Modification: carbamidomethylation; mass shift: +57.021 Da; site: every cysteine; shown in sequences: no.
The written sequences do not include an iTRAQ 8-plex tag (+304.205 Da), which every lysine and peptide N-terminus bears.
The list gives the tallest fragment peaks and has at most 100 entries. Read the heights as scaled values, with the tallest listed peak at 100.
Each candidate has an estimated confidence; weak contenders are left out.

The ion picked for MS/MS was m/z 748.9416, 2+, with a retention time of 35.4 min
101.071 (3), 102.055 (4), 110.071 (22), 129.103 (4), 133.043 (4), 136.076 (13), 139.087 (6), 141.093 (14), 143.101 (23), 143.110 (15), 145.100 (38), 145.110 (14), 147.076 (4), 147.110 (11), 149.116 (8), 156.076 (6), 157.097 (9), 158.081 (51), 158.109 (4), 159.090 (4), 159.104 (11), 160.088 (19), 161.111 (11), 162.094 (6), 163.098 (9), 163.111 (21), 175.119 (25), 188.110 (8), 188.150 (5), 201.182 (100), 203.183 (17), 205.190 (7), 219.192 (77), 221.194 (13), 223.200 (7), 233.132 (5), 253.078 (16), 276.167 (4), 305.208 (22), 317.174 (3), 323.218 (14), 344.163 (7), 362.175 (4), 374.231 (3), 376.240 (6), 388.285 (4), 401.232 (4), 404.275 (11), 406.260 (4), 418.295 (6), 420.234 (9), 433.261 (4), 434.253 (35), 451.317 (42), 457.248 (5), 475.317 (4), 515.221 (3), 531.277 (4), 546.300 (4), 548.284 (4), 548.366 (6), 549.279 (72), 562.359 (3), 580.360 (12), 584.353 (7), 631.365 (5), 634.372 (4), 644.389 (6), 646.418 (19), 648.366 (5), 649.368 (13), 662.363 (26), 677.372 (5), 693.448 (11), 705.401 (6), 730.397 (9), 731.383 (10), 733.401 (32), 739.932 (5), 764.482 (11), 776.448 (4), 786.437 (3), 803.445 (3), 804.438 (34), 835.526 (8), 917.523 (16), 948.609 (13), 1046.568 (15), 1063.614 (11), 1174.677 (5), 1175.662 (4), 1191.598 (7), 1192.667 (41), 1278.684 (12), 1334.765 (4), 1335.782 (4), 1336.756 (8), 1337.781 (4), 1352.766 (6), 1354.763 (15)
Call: EDLAALEK (very high)
PTMs: only the fixed ones
Calculated mass: 1495.8707 Da
Explained intensity: 28%
Bonds covered: 7 of 7
Ions assigned: 102.06: imm E, 374.23: y4-NH3(2+), 406.26: a1, 434.25: b1, 451.32: y1, 531.28: b2-H2O, 549.28: b2, 580.36: y2, 634.37: a3, 662.36: b3, 693.45: y3, 733.40: b4, 739.93: parent-H2O(2+), 764.48: y4, 776.45: a5, 786.44: b5-H2O, 804.44: b5, 835.53: y5, 917.52: b6, 948.61: y6, 1046.57: b7, 1063.61: y7

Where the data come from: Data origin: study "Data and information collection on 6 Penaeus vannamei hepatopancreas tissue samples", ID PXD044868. This sample is of Penaeus vannamei origin. Sample details: material: hepatopancreas; treatment: white spot syndrome virus infection; time: 12 h post infection. The proteins were cleaved with trypsin. Instrument for these spectra: Q Exactive HF.